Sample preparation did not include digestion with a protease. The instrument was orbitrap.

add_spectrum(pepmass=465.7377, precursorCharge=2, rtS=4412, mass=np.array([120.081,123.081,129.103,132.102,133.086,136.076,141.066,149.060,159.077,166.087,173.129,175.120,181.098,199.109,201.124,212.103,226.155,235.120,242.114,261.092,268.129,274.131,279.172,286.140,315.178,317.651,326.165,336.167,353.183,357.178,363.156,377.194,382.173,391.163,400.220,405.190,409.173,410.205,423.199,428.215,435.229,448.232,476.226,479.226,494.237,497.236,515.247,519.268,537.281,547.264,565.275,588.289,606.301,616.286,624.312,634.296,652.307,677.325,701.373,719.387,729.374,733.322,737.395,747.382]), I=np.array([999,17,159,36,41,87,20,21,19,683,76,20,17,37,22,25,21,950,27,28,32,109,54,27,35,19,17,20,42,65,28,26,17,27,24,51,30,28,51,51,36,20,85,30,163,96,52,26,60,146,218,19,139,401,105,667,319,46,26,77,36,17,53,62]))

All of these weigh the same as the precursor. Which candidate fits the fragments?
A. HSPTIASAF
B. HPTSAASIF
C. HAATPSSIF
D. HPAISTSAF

It is B, HPTSAASIF. In terms of matched b and y ions, the counts are 3 for A, 9 for B, 4 for C and 2 for D.

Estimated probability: 0.99
Fragment assignments: imm F at 120.081 | b2 at 235.120 | y1 at 166.087 | b7-H2O at 634.296 | b7 at 652.307 | b6 at 565.275 | b5 at 494.237 | b6-H2O at 547.264 | a7 at 624.312 | b5-H2O at 476.226 | internal SI-CO at 173.129 | internal PTSA at 357.178 | b8-H2O at 747.382 | a6 at 537.281 | y2 at 279.172 | internal PTSAAS at 515.247 | b4-H2O at 405.190 | internal PTSAA at 428.215 | b4 at 423.199 | internal PT at 199.109 | internal PTS-H2O at 268.129 | internal PTS at 286.140 | b4^2+ at 212.103 | internal SI at 201.124 | b3 at 336.167 | internal SA-H2O at 141.066 | b7-H2O^2+ at 317.651 | internal SA at 159.077 | internal PT-H2O at 181.098